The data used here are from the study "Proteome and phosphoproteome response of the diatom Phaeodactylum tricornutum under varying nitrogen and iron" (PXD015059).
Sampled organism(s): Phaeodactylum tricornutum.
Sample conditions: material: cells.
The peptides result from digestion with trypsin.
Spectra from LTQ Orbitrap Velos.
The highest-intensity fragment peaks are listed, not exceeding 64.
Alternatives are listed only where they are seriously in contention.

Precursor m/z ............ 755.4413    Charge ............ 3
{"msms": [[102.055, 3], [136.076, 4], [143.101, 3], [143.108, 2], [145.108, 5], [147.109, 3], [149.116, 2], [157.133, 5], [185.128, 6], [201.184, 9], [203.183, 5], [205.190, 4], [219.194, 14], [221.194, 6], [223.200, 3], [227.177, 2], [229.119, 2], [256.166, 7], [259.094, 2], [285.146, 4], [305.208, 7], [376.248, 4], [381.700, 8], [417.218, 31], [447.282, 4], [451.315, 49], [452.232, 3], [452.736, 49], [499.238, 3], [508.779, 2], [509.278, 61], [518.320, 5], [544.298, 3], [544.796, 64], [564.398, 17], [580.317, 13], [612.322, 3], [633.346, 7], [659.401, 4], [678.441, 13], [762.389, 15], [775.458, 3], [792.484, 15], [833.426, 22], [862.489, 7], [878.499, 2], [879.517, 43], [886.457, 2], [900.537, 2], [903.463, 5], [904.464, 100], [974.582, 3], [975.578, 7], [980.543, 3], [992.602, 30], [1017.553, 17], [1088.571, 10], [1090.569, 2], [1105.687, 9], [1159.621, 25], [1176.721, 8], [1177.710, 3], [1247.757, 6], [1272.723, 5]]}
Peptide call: [iTRAQ8plex]-AAADEAAIAAILSNNLK[iTRAQ8plex] [0.99]
Formula: C85[13C]14H170N26[15N]2O31
Calculated mass: 2263.2997 Da
Precursor mass error: +1.0 ppm
Matched intensity: 56%
Bonds covered: 16 of 16
From protein: Nuclear pore complex protein (PTTT1_LOCUS9578, A0A8J9SQN7)
Residues: 470-486
Precursor neutral mass: 2263.302 Da
Residues whose order the peaks leave open: none
Peak identities:
ion	m/z
b7	904.46
y1	451.32
y5	879.52
y6	992.60
b10	1159.62
b6	833.43
b8	1017.55
y2	564.40
y4	792.48
b5	762.39
y3	678.44
b9	1088.57
y7	1105.69
y8	1176.72
b4	633.35
y6-NH3	975.58
AAI internal	256.17
y5-NH3	862.49
y9	1247.76
AI internal	185.13
b3	518.32
AI-CO internal	157.13
b1	376.25
b2	447.28
y6-H2O	974.58
y4-NH3	775.46
imm E	102.06
b7-H2O	886.46